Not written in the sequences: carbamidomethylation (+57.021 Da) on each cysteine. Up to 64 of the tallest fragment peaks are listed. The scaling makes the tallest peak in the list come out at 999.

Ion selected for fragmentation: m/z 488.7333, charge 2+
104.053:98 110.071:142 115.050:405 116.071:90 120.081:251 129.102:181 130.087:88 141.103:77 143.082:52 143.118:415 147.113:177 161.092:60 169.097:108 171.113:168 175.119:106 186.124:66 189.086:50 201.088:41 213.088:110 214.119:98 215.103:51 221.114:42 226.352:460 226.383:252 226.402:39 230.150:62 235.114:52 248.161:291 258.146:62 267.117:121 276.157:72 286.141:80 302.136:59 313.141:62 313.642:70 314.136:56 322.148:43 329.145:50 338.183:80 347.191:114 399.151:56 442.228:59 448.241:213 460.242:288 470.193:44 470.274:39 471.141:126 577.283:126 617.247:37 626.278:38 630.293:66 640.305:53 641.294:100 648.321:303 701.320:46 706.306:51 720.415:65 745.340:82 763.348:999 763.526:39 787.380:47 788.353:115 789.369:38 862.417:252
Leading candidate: (+43.01)-AVDAETAEK (probable)
Mods: carbamylation on the N-terminus
Elemental formula: C39H65N11O18
Share of listed intensity explained: 42%
Bond coverage: 8 of 8
Neutral mass: 975.452 Da
Peak assignments: 115.050 = b1, 129.102 = y1-H2O, 130.087 = y1-NH3, 147.113 = y1, 186.124 = a2, 214.119 = b2, 258.146 = y2-H2O, 276.157 = y2, 286.141 = internal VDA, 302.136 = internal AET, 329.145 = b3, 347.191 = y3, 448.241 = y4, 577.283 = y5, 648.321 = y6, 745.340 = y7-H2O, 763.348 = y7, 862.417 = y8

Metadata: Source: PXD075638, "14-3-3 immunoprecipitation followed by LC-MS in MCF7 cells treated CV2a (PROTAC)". Derived from Homo sapiens. Sample conditions: strain: MCF7; material: cells; extract: pan-14-3-3 immunoprecipitation. Proteins were digested with trypsin. For these measurements the instrument was Orbitrap Exploris 480 and fragmentation was done by HCD.